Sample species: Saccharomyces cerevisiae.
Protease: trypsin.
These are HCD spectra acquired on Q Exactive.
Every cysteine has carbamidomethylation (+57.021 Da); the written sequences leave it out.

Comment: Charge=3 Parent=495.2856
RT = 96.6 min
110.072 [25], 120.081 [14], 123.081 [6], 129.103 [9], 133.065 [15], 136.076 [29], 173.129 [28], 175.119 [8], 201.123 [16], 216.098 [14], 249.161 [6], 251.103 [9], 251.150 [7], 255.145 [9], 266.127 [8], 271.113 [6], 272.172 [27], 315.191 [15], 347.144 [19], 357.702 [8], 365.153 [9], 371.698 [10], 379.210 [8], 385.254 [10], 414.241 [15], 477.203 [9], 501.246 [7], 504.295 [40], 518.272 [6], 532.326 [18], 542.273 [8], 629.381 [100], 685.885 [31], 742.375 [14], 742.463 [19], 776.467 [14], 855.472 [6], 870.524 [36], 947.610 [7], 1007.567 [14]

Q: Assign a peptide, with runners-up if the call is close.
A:
* LSYIHQLPFIPR 99%

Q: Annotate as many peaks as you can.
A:
629.381 → y5+
504.295 → y8++
870.524 → y7+
685.885 → y11++
136.076 → Imm-Y
173.129 → a2+
272.172 → y2+
110.072 → Imm-H
742.463 → y6+
532.326 → y4+
201.123 → b2+
315.191 → y5++
120.081 → Imm-F
1007.567 → y8+
742.375 → b6+
385.254 → y3+
371.698 → b6++
255.145 → y2-NH3+
251.103 → int(SY)
175.119 → y1+
542.273 → int(YIHQ)
379.210 → int(IHQ)
266.127 → int(HQ)
501.246 → int(SYIH)
251.150 → int(IH)
855.472 → b7+

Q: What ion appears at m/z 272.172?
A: The peak at m/z 272.172 is the ion y2+, which here means the last 2 residues (PR), charge 1+.